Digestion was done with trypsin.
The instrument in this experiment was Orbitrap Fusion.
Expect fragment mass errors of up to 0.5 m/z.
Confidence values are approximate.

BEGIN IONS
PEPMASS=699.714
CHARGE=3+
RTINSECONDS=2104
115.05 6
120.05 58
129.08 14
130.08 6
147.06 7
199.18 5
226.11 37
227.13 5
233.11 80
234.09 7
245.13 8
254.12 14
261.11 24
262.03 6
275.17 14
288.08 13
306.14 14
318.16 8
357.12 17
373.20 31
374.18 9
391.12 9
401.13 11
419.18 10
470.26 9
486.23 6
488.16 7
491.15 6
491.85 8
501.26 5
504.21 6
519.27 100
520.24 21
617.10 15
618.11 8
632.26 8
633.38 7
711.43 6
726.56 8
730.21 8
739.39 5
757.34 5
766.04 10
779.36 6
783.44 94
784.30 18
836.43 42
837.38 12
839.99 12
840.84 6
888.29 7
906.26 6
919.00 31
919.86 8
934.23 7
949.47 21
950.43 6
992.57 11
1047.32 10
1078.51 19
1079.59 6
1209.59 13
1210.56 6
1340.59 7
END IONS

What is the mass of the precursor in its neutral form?
2096.120 Da, i.e. (m/z − 1.00728) × 3.

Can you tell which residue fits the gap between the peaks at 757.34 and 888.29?
The difference is 130.95, which corresponds to methionine (M), residue mass 131.04.

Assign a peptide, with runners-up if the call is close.
IFGTLPQMMEIGFIPFKK
Certainty: 99%
Lower-ranked matches: none

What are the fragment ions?
y1 147.06; y2 275.17; y4 519.27; y5 632.26; y6 779.36; y7 836.43; y8 949.47; y9 1078.51; y10 1209.59; y11 1340.59; y13^2 783.44; y14^2 839.99; y16^2 919.00; y17^2 992.57; b2 261.11; b3 318.16; b4 419.18; b7 757.34; b8 888.29; y1-18 129.08; b4-18 401.13; b7-18 739.39; a2 233.11; a4 391.12; a5 504.21; Imm-F 120.05; y4+i 520.24; y7+i 837.38; y8+i 950.43; y9+i 1079.59; y10+i 1210.56